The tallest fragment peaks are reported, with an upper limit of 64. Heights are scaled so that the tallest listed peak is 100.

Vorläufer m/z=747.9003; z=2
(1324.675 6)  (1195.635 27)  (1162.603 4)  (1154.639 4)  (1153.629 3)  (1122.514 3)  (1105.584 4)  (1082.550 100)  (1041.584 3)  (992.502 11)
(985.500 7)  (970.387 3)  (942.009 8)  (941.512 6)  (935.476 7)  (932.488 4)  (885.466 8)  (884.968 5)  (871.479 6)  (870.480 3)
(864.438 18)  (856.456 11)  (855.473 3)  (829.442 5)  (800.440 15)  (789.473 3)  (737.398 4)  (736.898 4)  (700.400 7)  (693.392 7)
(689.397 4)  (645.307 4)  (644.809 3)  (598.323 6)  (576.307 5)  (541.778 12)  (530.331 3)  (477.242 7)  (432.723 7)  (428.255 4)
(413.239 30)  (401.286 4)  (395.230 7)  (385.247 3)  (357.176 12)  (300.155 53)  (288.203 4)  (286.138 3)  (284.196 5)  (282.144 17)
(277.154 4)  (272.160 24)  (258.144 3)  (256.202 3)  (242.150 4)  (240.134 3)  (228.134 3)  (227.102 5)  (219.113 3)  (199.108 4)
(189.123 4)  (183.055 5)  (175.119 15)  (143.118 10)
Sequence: (+42.01)-KELPEYYELIR (probable, 85%); something unlisted (outside chance, 15%)
Calculated mass: 1493.7766 Da
Error: +6.3 ppm
Matched intensity: 61%
Observed mass: 1493.786 Da
Ions assigned: {"a1": 143.118, "y1": 175.119, "internal PE-CO": 199.108, "internal PE": 227.102, "a2": 272.160, "b2-H2O": 282.144, "y2": 288.203, "b2": 300.155, "a3": 385.247, "b3-H2O": 395.230, "y3": 401.286, "b3": 413.239, "y4": 530.331, "y8++": 541.778, "y9++": 598.323, "y5": 693.392, "y6": 856.456, "y7": 985.500, "y8": 1082.550, "y9": 1195.635, "y10": 1324.675}

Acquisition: Organism of origin: Homo sapiens. Proteolytic enzyme: trypsin. The spectra were recorded with HCD fragmentation.